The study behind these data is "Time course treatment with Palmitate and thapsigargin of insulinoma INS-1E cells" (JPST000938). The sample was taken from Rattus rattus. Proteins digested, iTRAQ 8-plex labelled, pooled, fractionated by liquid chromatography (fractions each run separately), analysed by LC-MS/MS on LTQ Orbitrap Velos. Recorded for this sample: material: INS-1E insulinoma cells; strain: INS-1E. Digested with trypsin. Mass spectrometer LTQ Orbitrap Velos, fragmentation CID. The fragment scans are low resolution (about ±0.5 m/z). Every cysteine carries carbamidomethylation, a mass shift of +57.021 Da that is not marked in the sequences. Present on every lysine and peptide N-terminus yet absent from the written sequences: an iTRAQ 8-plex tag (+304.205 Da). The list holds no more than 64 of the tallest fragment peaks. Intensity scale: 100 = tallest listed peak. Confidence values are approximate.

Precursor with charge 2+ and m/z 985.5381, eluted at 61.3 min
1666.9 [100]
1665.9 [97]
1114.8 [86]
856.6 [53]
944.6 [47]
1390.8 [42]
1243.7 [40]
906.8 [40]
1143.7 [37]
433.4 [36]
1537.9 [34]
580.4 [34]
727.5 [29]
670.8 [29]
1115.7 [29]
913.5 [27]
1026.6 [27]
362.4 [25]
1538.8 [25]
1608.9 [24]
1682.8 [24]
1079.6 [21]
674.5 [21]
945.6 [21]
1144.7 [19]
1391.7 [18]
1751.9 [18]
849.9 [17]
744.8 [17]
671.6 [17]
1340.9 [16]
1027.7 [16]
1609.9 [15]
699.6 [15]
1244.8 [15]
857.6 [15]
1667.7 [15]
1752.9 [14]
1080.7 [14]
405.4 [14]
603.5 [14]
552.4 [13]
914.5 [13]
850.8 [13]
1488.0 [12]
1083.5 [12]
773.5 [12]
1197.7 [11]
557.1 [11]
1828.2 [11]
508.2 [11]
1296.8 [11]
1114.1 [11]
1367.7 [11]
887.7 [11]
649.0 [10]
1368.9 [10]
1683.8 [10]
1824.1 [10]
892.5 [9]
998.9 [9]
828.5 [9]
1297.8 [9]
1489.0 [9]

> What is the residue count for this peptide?
16 residues long.

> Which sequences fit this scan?
1. GAFFEGLGNVASVELR (prob. 99%)

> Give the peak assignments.
1666.9 b14-NH3 13C, 1665.9 b14-NH3, 1114.8 y11, 856.6 b5, 944.6 y9, 1390.8 y13, 1243.7 y12, 433.4 b2, 1537.9 y14, 580.4 b3, 727.5 b4, 1115.7 y11 13C, 913.5 b6, 1026.6 b7, 362.4 b1, 1538.8 y14 13C, 1608.9 y15, 1682.8 b14, 674.5 y6, 945.6 y9 13C, 1391.7 y13 13C, 1027.7 b7 13C, 1609.9 y15 13C, 1244.8 y12 13C, 857.6 b5 13C, 405.4 a2, 603.5 y5, 552.4 a3, 914.5 b6 13C, 773.5 y7, 1197.7 b9, 1296.8 b10, 1367.7 b11, 887.7 y8, 1368.9 b11 13C, 1683.8 b14 13C, 828.5 a5, 1297.8 b10 13C

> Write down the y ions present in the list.
y5, y6, y7, y8, y9, y11, y12, y13, y14 and y15.

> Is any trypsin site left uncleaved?
Zero missed sites.

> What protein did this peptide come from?
Similar to human chromosome 17 open reading frame 75 (C10h17orf75, D3ZEJ9, Rattus norvegicus), residues 212 to 227.

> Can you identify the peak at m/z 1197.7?
m/z 1197.7: b9, the first 9 residues (GAFFEGLGN), charge 1+.